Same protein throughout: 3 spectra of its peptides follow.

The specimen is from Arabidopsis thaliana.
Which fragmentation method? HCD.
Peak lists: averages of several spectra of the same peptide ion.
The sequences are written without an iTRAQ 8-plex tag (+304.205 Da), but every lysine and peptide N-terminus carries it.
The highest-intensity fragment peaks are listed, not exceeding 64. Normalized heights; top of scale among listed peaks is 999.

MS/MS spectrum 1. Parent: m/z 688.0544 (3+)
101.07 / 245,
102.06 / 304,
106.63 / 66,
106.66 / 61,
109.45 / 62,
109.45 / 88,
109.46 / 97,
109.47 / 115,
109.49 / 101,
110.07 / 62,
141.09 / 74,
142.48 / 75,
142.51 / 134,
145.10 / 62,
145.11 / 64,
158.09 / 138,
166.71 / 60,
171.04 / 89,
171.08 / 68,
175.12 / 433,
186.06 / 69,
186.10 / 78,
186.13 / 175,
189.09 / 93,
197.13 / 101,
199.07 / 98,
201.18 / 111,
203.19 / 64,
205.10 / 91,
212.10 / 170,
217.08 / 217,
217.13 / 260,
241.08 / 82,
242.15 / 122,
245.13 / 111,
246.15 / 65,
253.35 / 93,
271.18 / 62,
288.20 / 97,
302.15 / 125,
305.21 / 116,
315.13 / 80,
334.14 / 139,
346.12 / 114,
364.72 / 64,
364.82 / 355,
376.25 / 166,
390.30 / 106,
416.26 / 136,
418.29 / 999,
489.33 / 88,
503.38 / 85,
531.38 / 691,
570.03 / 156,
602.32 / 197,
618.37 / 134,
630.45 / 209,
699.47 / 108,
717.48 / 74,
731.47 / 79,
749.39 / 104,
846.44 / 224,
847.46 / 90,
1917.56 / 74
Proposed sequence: LLVSEELQPFGEQLR
Confidence: 99%
Ions assigned:
101.07 / 245 (immonium Q),
102.06 / 304 (immonium E),
106.63 / 66 (unassigned),
106.66 / 61 (unassigned),
109.45 / 62 (unassigned),
109.45 / 88 (unassigned),
109.46 / 97 (unassigned),
109.47 / 115 (unassigned),
109.49 / 101 (unassigned),
110.07 / 62 (unassigned),
141.09 / 74 (unassigned),
142.48 / 75 (unassigned),
142.51 / 134 (unassigned),
145.10 / 62 (unassigned),
145.11 / 64 (unassigned),
158.09 / 138 (y1-NH3),
166.71 / 60 (unassigned),
171.04 / 89 (unassigned),
171.08 / 68 (unassigned),
175.12 / 433 (y1),
186.06 / 69 (unassigned),
186.10 / 78 (unassigned),
186.13 / 175 (unassigned),
189.09 / 93 (unassigned),
197.13 / 101 (unassigned),
199.07 / 98 (unassigned),
201.18 / 111 (unassigned),
203.19 / 64 (unassigned),
205.10 / 91 (unassigned),
212.10 / 170 (unassigned),
217.08 / 217 (unassigned),
217.13 / 260 (unassigned),
241.08 / 82 (unassigned),
242.15 / 122 (unassigned),
245.13 / 111 (unassigned),
246.15 / 65 (unassigned),
253.35 / 93 (unassigned),
271.18 / 62 (y2-NH3),
288.20 / 97 (y2),
302.15 / 125 (internal PFG),
305.21 / 116 (whole tag),
315.13 / 80 (internal GEQ),
334.14 / 139 (internal FGE),
346.12 / 114 (internal SEE),
364.72 / 64 (unassigned),
364.82 / 355 (unassigned),
376.25 / 166 (unassigned),
390.30 / 106 (a1),
416.26 / 136 (y3),
418.29 / 999 (b1),
489.33 / 88 (unassigned),
503.38 / 85 (a2),
531.38 / 691 (b2),
570.03 / 156 (unassigned),
602.32 / 197 (y5),
618.37 / 134 (unassigned),
630.45 / 209 (b3),
699.47 / 108 (b4-H2O),
717.48 / 74 (b4),
731.47 / 79 (unassigned),
749.39 / 104 (y6),
846.44 / 224 (y7),
847.46 / 90 (y7 isotope),
1917.56 / 74 (unassigned)

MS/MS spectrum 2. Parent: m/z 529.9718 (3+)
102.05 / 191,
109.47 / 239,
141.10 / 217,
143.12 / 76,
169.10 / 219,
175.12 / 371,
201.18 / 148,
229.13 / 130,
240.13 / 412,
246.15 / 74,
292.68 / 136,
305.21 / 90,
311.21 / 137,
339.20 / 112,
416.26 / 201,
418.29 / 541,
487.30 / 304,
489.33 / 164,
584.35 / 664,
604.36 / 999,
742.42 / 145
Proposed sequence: LADLESAPAAVAR
Confidence: 99%
Ions assigned:
102.05 / 191 (immonium E),
109.47 / 239 (unassigned),
141.10 / 217 (internal AP-CO),
143.12 / 76 (unassigned),
169.10 / 219 (internal AP),
175.12 / 371 (y1),
201.18 / 148 (unassigned),
229.13 / 130 (y2-NH3),
240.13 / 412 (internal APA),
246.15 / 74 (y2),
292.68 / 136 (y6++),
305.21 / 90 (whole tag),
311.21 / 137 (unassigned),
339.20 / 112 (internal PAAV),
416.26 / 201 (y4),
418.29 / 541 (b1),
487.30 / 304 (y5),
489.33 / 164 (b2),
584.35 / 664 (y6),
604.36 / 999 (b3),
742.42 / 145 (y8)

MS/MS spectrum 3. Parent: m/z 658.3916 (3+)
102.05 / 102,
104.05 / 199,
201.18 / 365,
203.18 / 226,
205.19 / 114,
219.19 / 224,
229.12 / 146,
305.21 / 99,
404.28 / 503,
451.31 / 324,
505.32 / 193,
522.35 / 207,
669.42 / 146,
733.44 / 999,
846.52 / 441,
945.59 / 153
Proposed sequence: VTIDLVEMVFAK
Confidence: 99%
Ions assigned:
102.05 / 102 (immonium E),
104.05 / 199 (immonium M),
201.18 / 365 (unassigned),
203.18 / 226 (unassigned),
205.19 / 114 (unassigned),
219.19 / 224 (unassigned),
229.12 / 146 (internal ID),
305.21 / 99 (whole tag),
404.28 / 503 (b1),
451.31 / 324 (y1),
505.32 / 193 (b2),
522.35 / 207 (y2),
669.42 / 146 (y3),
733.44 / 999 (b4),
846.52 / 441 (b5),
945.59 / 153 (b6)

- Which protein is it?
  Phosphoenolpyruvate carboxylase 2 (PPC2, Q5GM68).

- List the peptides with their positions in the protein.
  LADLESAPAAVAR (561-573), VTIDLVEMVFAK (817-828), LLVSEELQPFGEQLR (840-854).

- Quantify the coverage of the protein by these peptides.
  4% coverage, from 40 of 963 residues.